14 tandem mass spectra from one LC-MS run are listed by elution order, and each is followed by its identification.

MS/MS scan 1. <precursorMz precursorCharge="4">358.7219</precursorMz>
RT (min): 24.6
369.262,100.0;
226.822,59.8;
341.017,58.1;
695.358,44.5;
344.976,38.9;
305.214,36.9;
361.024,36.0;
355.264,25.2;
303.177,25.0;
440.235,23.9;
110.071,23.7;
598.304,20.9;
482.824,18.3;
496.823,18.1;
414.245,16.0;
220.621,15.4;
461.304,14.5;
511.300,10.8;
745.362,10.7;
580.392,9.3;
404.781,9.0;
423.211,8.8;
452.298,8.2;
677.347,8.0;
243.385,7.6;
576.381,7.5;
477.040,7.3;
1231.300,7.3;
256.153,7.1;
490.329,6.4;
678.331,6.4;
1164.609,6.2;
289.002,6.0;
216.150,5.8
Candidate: (+304.21)-K(+304.21)PSAHQR (confident, 99%)
Calculated monoisotopic mass: 1430.8603 Da
Peaks accounted for:
110.071: H immonium
220.621: y3 2+
303.177: y2
305.214: whole tag
369.262: b1 2+
423.211: y3-NH3
440.235: y3
452.298: b3-H2O 2+
461.304: b3 2+
496.823: b4 2+
598.304: y5
677.347: y6-H2O
678.331: y6-NH3
695.358: y6

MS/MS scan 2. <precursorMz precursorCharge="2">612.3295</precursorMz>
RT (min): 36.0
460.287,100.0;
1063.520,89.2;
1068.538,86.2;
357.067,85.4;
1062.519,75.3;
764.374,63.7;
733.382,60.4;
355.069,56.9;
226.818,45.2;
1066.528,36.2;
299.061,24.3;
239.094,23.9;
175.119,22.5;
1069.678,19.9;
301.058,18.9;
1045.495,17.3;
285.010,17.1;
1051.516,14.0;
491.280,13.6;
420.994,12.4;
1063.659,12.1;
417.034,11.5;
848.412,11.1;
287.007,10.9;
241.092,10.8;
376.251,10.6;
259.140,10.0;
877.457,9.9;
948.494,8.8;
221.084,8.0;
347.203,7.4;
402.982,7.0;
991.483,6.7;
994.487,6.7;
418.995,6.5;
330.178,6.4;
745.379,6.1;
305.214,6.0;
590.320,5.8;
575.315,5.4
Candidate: (+304.21)-ADSADLATR (confident, 99%)
Calculated monoisotopic mass: 1222.6478 Da
Peaks accounted for:
175.119: y1
259.140: y2-NH3
305.214: whole tag
330.178: y3-NH3
347.203: y3
376.251: b1
460.287: y4
491.280: b2
575.315: y5
733.382: y7
764.374: b5
848.412: y8
877.457: b6
948.494: b7

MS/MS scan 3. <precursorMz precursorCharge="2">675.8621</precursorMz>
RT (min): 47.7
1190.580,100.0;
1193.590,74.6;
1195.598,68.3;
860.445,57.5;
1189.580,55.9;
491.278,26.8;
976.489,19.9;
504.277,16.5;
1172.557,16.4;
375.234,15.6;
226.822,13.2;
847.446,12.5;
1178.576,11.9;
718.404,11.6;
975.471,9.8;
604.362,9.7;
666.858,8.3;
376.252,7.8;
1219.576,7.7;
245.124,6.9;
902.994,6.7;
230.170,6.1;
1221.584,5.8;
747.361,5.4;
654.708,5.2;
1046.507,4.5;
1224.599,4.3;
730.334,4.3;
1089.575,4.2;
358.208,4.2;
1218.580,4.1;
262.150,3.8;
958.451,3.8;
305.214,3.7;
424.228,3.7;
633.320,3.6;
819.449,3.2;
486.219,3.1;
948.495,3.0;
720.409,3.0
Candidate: (+304.21)-ADINEELSR (confident, 99%)
Calculated monoisotopic mass: 1349.7111 Da
Peaks accounted for:
245.124: y2-NH3
262.150: y2
305.214: whole tag
358.208: y3-NH3
375.234: y3
376.252: b1
486.219: internal INEE
491.278: b2
504.277: y4
604.362: b3
633.320: y5
666.858: parent-H2O 2+
718.404: b4
730.334: y6-NH3
747.361: y6
819.449: a5
847.446: b5
860.445: y7
948.495: a6
958.451: y8-NH3
975.471: y8
976.489: b6
1089.575: b7

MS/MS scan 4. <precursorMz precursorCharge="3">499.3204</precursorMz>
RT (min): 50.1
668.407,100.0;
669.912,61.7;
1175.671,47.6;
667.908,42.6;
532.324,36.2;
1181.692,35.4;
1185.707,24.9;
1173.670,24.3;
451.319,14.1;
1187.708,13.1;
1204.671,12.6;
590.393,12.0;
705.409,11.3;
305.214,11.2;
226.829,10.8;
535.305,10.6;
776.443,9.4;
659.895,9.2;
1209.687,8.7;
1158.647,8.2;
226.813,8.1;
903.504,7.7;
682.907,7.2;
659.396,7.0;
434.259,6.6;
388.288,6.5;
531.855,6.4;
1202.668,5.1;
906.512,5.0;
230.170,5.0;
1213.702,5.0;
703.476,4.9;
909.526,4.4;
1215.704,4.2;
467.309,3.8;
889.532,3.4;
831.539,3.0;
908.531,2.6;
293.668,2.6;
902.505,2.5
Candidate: (+304.21)-ETLGAIRK(+304.21) (probable, 90%)
Calculated monoisotopic mass: 1494.9379 Da
Peaks accounted for:
305.214: whole tag
434.259: b1
451.319: y1
531.855: y7 2+
535.305: b2
590.393: y2-NH3
703.476: y3-NH3
705.409: b4
776.443: b5
831.539: y5-NH3
889.532: b6

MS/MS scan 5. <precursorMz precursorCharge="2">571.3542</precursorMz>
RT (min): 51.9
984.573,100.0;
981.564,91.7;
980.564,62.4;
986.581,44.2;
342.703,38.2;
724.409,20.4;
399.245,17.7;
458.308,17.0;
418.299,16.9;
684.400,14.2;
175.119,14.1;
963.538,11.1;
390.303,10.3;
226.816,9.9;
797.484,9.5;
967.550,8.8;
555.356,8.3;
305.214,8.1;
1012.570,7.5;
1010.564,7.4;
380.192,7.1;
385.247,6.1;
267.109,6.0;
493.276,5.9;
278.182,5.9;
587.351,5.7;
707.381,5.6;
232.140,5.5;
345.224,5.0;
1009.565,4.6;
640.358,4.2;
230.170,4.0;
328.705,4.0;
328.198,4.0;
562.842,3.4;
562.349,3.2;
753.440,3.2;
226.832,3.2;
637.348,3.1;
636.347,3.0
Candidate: (+304.21)-IHELIGR (confident, 99%)
Calculated monoisotopic mass: 1140.6940 Da
Peaks accounted for:
175.119: y1
232.140: y2
305.214: whole tag
328.198: y3-NH3
345.224: y3
380.192: internal HEL
390.303: a1
399.245: b4 2+
418.299: b1
458.308: y4
493.276: internal HELI
555.356: b2
562.349: parent-H2O 2+
562.842: parent-NH3 2+
587.351: y5
684.400: b3
707.381: y6-NH3
724.409: y6
797.484: b4

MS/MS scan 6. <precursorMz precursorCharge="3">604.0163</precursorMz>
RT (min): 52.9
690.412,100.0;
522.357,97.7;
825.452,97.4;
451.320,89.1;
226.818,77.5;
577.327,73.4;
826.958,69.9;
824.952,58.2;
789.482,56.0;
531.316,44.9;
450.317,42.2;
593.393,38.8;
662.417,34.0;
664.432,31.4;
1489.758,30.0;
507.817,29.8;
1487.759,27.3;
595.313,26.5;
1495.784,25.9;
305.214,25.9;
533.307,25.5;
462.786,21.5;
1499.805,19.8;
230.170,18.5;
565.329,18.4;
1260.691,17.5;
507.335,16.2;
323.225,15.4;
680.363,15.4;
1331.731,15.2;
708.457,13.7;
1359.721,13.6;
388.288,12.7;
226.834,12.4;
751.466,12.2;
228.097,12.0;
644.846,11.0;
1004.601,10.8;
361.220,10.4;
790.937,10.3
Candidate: (+304.21)-FREYTTSVAK(+304.21) (probable, 90%)
Calculated monoisotopic mass: 1809.0282 Da
Peaks accounted for:
305.214: whole tag
451.320: y1
522.357: y2
595.313: b7 2+
644.846: b8 2+
680.363: b9 2+
708.457: y4
1331.731: a9
1359.721: b9

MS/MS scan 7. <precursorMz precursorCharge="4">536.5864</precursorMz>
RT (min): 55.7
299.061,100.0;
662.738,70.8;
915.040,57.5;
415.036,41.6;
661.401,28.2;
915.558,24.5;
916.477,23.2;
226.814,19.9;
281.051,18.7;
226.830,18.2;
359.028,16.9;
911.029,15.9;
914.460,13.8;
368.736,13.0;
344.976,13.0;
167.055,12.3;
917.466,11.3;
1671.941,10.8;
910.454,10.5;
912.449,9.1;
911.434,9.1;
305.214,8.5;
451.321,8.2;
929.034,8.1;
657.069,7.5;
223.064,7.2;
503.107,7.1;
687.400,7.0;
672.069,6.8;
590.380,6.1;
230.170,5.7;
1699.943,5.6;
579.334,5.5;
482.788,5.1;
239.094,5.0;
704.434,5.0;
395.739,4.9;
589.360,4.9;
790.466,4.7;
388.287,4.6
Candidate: (+304.21)-K(+304.21)VITELDK(+304.21)ER (probable, 90%)
Calculated monoisotopic mass: 2142.3194 Da
Peaks accounted for:
305.214: whole tag
368.736: y3 2+
482.788: y5 2+
590.380: b5 2+
657.069: b9 3+
704.434: b7 2+

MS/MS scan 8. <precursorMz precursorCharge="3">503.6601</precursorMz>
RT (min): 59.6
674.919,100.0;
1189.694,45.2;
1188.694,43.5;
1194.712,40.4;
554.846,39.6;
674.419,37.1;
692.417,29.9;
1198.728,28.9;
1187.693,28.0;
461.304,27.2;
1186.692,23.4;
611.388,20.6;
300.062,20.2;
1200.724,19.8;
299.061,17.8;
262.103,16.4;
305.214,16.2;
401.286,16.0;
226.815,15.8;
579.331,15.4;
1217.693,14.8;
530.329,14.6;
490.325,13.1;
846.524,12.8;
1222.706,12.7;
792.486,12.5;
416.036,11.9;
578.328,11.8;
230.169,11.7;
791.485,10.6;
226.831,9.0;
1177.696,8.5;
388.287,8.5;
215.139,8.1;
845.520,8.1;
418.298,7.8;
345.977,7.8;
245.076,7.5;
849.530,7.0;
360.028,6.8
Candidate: (+304.21)-IK(+304.21)EEILR (probable, 90%)
Calculated monoisotopic mass: 1507.9583 Da
Peaks accounted for:
305.214: whole tag
401.286: y3
418.298: b1
490.325: b3 2+
530.329: y4
554.846: b4 2+
611.388: b5 2+

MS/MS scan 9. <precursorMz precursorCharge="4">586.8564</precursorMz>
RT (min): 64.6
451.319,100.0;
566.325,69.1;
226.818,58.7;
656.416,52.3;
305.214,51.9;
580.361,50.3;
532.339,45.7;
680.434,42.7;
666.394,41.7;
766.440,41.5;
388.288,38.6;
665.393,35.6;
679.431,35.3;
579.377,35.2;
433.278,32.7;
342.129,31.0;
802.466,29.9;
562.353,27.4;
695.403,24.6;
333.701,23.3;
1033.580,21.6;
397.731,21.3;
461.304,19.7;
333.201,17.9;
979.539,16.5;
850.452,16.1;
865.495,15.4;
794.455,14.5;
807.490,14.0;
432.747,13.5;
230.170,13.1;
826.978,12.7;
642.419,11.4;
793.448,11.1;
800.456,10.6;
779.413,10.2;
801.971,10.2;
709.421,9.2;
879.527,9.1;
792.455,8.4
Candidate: (+304.21)-QVYALK(+304.21)PEDIQK(+304.21) (confident, 99%)
Calculated monoisotopic mass: 2343.3984 Da
Peaks accounted for:
305.214: whole tag
342.129: internal PED
451.319: y1
532.339: b2
562.353: y2-NH3
579.377: y2
656.416: b6 2+
695.403: b3
766.440: b4
807.490: y4
826.978: b9 2+
879.527: b5
1033.580: y6

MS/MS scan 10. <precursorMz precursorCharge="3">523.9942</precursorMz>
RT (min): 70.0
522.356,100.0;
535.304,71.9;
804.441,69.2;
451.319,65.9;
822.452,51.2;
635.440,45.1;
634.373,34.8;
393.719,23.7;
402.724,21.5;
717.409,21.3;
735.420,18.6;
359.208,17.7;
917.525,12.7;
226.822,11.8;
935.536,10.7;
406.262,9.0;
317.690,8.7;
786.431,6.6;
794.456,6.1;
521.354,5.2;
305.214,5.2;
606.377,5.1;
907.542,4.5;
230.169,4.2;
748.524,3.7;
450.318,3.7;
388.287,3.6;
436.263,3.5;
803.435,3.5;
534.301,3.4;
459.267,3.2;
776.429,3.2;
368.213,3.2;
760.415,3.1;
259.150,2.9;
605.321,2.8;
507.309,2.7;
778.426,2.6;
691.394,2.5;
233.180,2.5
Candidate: (+304.21)-TEVTSILAK(+304.21) (confident, 99%)
Calculated monoisotopic mass: 1568.9635 Da
Peaks accounted for:
305.214: whole tag
406.262: b1
451.319: y1
507.309: a2
522.356: y2
535.304: b2
606.377: a3
634.373: b3
635.440: y3
717.409: b4-H2O
735.420: b4
748.524: y4
794.456: a5
804.441: b5-H2O
822.452: b5
907.542: a6
917.525: b6-H2O
935.536: b6

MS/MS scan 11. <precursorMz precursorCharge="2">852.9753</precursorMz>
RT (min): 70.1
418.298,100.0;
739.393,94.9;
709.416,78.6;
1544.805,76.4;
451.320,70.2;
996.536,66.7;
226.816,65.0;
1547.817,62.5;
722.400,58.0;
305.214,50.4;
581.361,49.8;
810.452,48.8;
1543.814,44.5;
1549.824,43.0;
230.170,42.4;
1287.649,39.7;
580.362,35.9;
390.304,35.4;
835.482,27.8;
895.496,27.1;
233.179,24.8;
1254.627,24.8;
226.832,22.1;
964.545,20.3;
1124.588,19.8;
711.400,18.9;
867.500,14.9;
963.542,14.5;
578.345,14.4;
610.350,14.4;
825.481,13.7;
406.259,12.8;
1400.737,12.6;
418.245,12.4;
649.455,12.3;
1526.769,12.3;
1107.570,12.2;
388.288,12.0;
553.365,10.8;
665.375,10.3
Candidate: (+304.21)-LYQWTEEK(+304.21) (confident, 99%)
Calculated monoisotopic mass: 1703.9380 Da
Peaks accounted for:
305.214: whole tag
390.304: a1
418.298: b1
451.320: y1
553.365: a2
580.362: y2
581.361: b2
709.416: b3
810.452: y4
867.500: a4
895.496: b4
996.536: b5
1107.570: b6-H2O
1124.588: y6
1254.627: b7
1287.649: y7

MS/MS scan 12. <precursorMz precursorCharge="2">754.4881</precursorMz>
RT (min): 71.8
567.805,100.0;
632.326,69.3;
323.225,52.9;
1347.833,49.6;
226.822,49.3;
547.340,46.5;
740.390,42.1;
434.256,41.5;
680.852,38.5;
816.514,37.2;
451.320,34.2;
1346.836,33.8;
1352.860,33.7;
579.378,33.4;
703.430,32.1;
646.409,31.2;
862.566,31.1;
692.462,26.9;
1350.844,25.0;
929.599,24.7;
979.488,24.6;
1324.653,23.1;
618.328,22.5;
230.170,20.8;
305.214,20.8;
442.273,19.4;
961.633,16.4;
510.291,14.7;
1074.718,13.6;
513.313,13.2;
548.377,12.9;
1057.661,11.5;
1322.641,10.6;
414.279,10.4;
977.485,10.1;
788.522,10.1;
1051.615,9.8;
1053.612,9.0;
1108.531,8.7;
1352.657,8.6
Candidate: (+304.21)-EIVGIIQK(+304.21) (confident, 99%)
Calculated monoisotopic mass: 1506.9631 Da
Peaks accounted for:
305.214: whole tag
434.256: b1
451.320: y1
547.340: b2
579.378: y2
646.409: b3
692.462: y3
703.430: b4
788.522: y4-NH3
816.514: b5
862.566: y5
929.599: b6
961.633: y6
1057.661: b7
1074.718: y7

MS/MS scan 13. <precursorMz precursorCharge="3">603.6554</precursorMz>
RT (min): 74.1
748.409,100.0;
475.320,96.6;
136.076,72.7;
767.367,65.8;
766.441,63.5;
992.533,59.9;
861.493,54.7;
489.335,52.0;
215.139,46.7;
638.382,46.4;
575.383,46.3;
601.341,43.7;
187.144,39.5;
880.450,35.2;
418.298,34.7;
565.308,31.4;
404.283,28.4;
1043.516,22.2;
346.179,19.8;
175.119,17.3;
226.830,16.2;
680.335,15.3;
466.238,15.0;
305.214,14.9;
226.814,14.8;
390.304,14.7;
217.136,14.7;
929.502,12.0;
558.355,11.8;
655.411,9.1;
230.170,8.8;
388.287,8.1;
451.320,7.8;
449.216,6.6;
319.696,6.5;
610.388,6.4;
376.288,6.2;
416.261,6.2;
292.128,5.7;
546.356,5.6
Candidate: (+304.21)-VAYQYLSDVYQR (confident, 99%)
Calculated monoisotopic mass: 1807.9429 Da
Peaks accounted for:
136.076: Y immonium
175.119: y1
292.128: internal YQ
305.214: whole tag
376.288: a1
404.283: b1
449.216: y3-NH3
466.238: y3
475.320: b2
565.308: y4
610.388: a3
638.382: b3
680.335: y5
766.441: b4
767.367: y6
880.450: y7
929.502: b5
1043.516: y8

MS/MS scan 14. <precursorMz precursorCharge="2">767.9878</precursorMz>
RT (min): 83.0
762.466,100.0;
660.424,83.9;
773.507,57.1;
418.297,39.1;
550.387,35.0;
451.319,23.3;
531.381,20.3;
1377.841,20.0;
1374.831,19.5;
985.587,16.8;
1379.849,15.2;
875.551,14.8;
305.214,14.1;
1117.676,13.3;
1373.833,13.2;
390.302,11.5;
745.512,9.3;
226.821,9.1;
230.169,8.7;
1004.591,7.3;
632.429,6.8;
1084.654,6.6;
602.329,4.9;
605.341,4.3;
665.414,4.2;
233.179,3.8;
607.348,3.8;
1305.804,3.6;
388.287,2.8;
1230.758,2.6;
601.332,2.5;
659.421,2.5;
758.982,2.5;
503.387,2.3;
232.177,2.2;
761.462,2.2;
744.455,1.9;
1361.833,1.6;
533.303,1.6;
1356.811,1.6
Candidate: (+304.21)-LLEIPDVK(+304.21) (confident, 99%)
Calculated monoisotopic mass: 1533.9627 Da
Peaks accounted for:
305.214: whole tag
390.302: a1
418.297: b1
451.319: y1
503.387: a2
531.381: b2
550.387: y2
632.429: a3
660.424: b3
665.414: y3
744.455: y4-H2O
745.512: a4
758.982: parent-H2O 2+
762.466: y4
773.507: b4
875.551: y5
985.587: b6
1004.591: y6
1084.654: b7
1117.676: y7

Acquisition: The sample material stems from Bdellovibrio bacteriovorus HD100. Cell pellets boiled in SDS/DTT, SP3 cleanup, trypsin digestion, TMTpro 18-plex labelling with pooled reference, high-pH reversed-phase prefractionation into 9 pools, nano-LC C18 DDA on Orbitrap with HCD. Digested with trypsin. Spectra were acquired on Orbitrap Fusion Lumos.